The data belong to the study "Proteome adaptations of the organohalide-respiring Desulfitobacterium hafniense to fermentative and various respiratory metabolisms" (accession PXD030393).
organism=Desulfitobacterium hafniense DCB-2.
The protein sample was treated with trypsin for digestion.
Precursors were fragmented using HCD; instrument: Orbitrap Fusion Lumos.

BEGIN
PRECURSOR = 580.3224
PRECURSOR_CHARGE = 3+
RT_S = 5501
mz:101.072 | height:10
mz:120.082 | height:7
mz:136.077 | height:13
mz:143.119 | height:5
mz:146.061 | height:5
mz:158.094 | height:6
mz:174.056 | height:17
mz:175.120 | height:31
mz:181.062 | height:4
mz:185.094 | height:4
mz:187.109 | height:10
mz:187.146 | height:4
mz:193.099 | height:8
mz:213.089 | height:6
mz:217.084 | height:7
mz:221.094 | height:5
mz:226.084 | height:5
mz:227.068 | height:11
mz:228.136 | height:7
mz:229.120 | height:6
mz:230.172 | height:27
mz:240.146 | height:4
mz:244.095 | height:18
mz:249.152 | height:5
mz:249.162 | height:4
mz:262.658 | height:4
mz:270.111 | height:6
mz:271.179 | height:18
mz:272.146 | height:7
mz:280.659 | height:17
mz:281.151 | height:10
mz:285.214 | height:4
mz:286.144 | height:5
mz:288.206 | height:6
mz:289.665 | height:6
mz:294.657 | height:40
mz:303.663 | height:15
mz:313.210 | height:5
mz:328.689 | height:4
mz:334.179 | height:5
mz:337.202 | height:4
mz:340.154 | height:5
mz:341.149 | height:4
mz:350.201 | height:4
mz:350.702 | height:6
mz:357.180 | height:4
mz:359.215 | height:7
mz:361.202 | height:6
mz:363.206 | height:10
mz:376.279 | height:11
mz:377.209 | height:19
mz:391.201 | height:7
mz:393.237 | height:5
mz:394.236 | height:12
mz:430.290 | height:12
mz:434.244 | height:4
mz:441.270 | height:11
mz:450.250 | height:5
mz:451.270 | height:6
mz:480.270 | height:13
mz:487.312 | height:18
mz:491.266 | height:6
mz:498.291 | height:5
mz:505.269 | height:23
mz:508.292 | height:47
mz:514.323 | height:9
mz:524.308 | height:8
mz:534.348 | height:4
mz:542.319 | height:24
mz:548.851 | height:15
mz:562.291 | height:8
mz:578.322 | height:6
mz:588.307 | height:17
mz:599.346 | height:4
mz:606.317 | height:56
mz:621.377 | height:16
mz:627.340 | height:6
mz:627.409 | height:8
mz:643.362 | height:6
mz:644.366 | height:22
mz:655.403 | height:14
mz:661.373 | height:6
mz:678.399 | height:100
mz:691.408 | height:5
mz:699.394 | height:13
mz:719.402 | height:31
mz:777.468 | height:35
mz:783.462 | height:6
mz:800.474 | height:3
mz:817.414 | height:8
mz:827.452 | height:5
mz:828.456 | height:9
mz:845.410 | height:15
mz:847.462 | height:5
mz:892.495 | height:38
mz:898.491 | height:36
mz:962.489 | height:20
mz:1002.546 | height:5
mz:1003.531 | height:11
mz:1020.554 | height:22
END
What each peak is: 678.399 (y6); 606.317 (b3); 508.292 (y4); 892.495 (y8); 898.491 (b6-CH4SO); 777.468 (y7); 175.120 (y1); 719.402 (b4); 230.172 (cleaved tag); 542.319 (b3-CH4SO); 505.269 (b2); 1020.554 (y9); 962.489 (b6); 377.209 (b1); 244.095 (int. QD); 271.179 (y2-NH3); 588.307 (b3-H2O); 621.377 (y5); 655.403 (b4-CH4SO); 136.077 (immonium Y); 1003.531 (y9-NH3); 441.270 (b2-CH4SO); 101.072 (immonium Q); 193.099 (int. GY-CO); 391.201 (int. GLGY); 228.136 (int. GLG); 578.322 (a3); 158.094 (y1-NH3); 451.270 (y3); 288.206 (y2); 661.373 (y6-NH3); 491.266 (y4-NH3); 783.462 (b5-CH4SO); 221.094 (int. GY); 847.462 (b5); 334.179 (int. LGY); 691.408 (a4); 1002.546 (y9-H2O); 434.244 (y3-NH3); 357.180 (int. LQD)
Peptide candidates:
  [TMT6plex]-M[Oxidation]QTLQDVGLGYIR (high)
Modified residues: a TMT 6/10/11-plex tag on the N-terminus and oxidation on M1
Chemical formula: C73[13C]4H128N19[15N]O23S
Mass error: +9.6 ppm
Intensity explained: 59%
Bond coverage: 12 of 12
Species: Desulfitobacterium hafniense
Observed mass: 1737.945 Da